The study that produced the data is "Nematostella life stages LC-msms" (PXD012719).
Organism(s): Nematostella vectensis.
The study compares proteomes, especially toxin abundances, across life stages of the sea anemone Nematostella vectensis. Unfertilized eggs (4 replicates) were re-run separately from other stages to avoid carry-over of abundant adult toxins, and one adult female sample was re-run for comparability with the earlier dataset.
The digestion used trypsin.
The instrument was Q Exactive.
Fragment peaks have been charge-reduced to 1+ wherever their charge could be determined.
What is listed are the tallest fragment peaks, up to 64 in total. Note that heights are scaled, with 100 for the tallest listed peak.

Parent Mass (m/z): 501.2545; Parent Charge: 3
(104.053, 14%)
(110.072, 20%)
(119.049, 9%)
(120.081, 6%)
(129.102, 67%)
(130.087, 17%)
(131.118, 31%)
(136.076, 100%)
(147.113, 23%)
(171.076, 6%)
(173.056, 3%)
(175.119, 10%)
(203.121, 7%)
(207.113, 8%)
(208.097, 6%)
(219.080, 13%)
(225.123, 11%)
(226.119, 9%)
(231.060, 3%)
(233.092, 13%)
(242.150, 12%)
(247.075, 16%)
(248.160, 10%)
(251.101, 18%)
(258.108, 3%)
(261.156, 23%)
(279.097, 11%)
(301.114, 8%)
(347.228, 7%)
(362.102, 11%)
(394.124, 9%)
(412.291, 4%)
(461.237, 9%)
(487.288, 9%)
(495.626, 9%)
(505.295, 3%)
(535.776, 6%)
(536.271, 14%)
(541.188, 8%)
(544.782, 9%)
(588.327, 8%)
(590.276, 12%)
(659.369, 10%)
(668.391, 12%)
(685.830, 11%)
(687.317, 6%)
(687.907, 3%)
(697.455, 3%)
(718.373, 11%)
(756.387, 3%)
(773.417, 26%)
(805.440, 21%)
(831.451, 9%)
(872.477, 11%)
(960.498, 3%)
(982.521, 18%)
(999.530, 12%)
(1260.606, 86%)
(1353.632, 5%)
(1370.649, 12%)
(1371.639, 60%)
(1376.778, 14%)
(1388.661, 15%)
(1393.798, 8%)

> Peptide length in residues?
The peptide is 13 residues long.

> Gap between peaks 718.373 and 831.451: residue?
The difference is 113.078, which corresponds to leucine or isoleucine (L/I), residue mass 113.084.

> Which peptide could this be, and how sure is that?
LQGDQELKEAENK
Confidence in the match: 0.99

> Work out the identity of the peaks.
129.102 is y(1)-H2O+, 130.087 is y(1)-NH3+, 147.113 is y(1)+, 225.123 is b(2)-NH3+, 242.150 is b(2)+, 261.156 is y(2)+, 301.114 is int(QGD), 461.237 is y(4)+, 535.776 is y(9)-H2O++, 536.271 is y(9)-NH3++, 544.782 is y(9)++, 590.276 is y(5)+, 685.830 is y(12)-H2O++, 718.373 is y(6)+, 831.451 is y(7)+, 960.498 is y(8)+, 1260.606 is y(11)+, 1370.649 is y(12)-H2O+, 1371.639 is y(12)-NH3+, 1388.661 is y(12)+

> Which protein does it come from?
phosphoenolpyruvate mutase (NEMVEDRAFT_v1g189422, A7SG07), residues 265 to 277.

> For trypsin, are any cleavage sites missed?
1 missed: after K8.

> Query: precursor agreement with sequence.
Taking 501.2546 as the calculated m/z, the error equals -0.2 ppm.

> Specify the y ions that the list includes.
y1, y2, y4, y5, y6, y7, y8, y9, y11 and y12.